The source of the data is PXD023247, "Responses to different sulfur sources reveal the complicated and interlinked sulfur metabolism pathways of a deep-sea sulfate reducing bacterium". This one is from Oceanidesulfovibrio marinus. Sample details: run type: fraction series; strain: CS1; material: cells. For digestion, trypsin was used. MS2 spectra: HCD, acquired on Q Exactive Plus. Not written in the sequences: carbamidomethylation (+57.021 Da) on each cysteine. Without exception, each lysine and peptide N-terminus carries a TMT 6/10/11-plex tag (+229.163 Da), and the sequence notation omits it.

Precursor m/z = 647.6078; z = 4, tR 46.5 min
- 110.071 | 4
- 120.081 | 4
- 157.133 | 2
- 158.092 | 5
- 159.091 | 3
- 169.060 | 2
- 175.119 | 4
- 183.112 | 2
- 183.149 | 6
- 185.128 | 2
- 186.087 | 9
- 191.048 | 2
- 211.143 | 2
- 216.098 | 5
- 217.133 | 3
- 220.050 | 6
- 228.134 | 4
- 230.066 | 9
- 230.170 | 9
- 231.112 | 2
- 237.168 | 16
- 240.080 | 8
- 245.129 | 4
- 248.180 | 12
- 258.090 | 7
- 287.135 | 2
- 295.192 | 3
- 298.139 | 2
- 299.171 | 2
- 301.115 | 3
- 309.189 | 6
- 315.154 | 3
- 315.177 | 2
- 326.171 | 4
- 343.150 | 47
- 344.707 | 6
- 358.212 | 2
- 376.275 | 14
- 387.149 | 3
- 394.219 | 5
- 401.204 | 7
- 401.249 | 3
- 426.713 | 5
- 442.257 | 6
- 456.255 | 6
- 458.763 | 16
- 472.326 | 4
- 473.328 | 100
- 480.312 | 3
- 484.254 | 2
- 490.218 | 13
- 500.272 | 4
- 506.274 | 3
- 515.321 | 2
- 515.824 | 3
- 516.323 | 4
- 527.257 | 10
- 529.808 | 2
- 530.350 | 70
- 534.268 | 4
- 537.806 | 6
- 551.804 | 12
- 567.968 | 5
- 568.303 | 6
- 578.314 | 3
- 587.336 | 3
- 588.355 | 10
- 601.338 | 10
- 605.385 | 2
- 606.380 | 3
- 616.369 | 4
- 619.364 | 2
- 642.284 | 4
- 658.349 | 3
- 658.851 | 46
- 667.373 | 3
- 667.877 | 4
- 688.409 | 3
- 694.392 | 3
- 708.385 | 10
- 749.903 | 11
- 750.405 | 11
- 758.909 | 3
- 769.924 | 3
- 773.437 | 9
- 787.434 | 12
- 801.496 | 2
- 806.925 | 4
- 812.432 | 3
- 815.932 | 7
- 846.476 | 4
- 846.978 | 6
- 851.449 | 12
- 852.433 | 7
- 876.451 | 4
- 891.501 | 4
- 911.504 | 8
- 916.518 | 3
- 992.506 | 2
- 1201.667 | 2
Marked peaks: 473.328 [y2] | 658.851 [b9++] | 237.168 [y2++] | 458.763 [b6++] | 376.275 [y1] | 851.449 [b13++] | 551.804 [b7++] | 750.405 [b11-H2O++ 13C] | 749.903 [b11-H2O++] | 601.338 [b8++] | 708.385 [b10++] | 588.355 [y3] | 186.087 [internal-NA] | 773.437 [y5] | 230.170 [cleaved tag] | 815.932 [b12++] | 344.707 [b4++] | 309.189 [b3++] | 568.303 [b13+++ 13C] | 567.968 [b13+++] | 216.098 [internal-TN] | 158.092 [internal-NA-CO] | 110.071 [imm H] | 806.925 [b12-H2O++] | 228.134 [internal-LN] | 758.909 [b11++] | 480.312 [b2] | 578.314 [y9-NH3++] | 506.274 [b11+++] | 159.091 [imm W] | 301.115 [internal-NAD] | 688.409 [b4] | 916.518 [b6] | 401.249 [b5++] | 801.496 [b5] | 287.135 [internal-TNA] | 157.133 [internal-AL-CO] | 299.171 [internal-NAL] | 185.128 [internal-AL] | 1201.667 [b8]
Potential peptides:
1. HLHALDWVDVTNALNADPK, 0.99
Theoretical neutral mass: 2586.3960 Da
Backbone bonds with an ion: 16 of 18
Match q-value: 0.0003
From protein: Periplasmic [NiFe] hydrogenase large subunit (DQK91_07035, A0A6P1ZIP9)
Protein positions: 117-135
Neutral mass: 2586.402 Da
Specificity: one end was not made by the enzyme